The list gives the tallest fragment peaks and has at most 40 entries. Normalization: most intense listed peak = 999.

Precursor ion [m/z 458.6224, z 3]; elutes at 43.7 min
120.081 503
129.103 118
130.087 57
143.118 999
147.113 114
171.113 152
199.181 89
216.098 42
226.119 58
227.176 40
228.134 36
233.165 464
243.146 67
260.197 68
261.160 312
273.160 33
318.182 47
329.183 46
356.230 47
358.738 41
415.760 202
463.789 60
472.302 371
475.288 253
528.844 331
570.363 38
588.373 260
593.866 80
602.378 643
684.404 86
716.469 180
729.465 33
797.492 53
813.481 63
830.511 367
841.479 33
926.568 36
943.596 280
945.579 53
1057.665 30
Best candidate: GIFLINKLSQIK
Confidence in the match: firm
PTMs: none; Elemental formula: C65H112N16O16; Theoretical neutral mass: 1372.8442 Da; Share of listed intensity explained: 94%; Cleavages seen: 9 of 11; Taxon: Homo sapiens; Order taken from the database: G1-I2, S9-Q10
Assigned peaks: {"Imm-F": 120.081, "y(1)-H2O": 129.103, "y(1)-NH3": 130.087, "a(2)": 143.118, "y(1)": 147.113, "b(2)": 171.113, "internal-LI-CO": 199.181, "internal-SQ": 216.098, "internal-LI": 227.176, "internal-IN": 228.134, "internal-IF-CO": 233.165, "internal-NK": 243.146, "y(2)": 260.197, "internal-IF": 261.160, "b(3)": 318.182, "internal-LSQ": 329.183, "internal-INK": 356.230, "y(6)++": 358.738, "y(7)++": 415.760, "y(8)-NH3++": 463.789, "y(8)++": 472.302, "y(4)": 475.288, "y(9)++": 528.844, "y(5)-H2O": 570.363, "y(5)": 588.373, "y(10)-NH3++": 593.866, "y(10)++": 602.378, "y(6)": 716.469, "y(7)-NH3": 813.481, "y(7)": 830.511, "y(8)-NH3": 926.568, "y(8)": 943.596}

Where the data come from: The sample under study is from Homo sapiens. Protease for the digest: trypsin. These are HCD spectra.